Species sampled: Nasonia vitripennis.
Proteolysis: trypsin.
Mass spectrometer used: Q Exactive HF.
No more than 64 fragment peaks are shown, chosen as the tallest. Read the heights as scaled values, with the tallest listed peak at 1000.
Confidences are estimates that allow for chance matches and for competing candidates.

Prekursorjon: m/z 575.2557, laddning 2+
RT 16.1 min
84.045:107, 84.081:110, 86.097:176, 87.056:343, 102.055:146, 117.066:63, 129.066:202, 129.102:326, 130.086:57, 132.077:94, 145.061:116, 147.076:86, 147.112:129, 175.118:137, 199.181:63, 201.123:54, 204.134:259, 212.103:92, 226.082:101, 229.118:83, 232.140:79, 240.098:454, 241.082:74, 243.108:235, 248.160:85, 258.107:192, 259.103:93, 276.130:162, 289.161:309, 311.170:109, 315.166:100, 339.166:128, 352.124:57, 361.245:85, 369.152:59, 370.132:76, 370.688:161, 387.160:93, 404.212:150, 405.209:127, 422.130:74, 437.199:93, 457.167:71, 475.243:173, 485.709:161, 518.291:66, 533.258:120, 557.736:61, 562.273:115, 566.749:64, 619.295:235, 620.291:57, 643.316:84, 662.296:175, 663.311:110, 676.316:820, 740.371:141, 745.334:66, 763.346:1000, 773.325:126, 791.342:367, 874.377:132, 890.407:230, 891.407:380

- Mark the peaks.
  * 175.12 = y1
* 232.14 = y2
* 289.16 = y3
* 475.24 = y4
* 562.27 = y5
* 619.30 = y6
* 676.32 = y7
* 763.35 = y8
* 891.41 = y9
* 145.06 = b2
* 259.10 = b3
* 387.16 = b4
* 745.33 = y8-H2O
* 874.38 = y9-NH3
* 437.20 = y9-H2O^2
* 369.15 = b4-H2O
* 370.13 = b4-NH3
* 457.17 = b5-NH3
* 117.07 = a2
* 84.05 = imm. Q-NH3
* 87.06 = imm. N

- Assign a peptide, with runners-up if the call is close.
  GSNQSGGSWGGR
Posterior probability: 99%

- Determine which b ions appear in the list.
  b2, b3 and b4.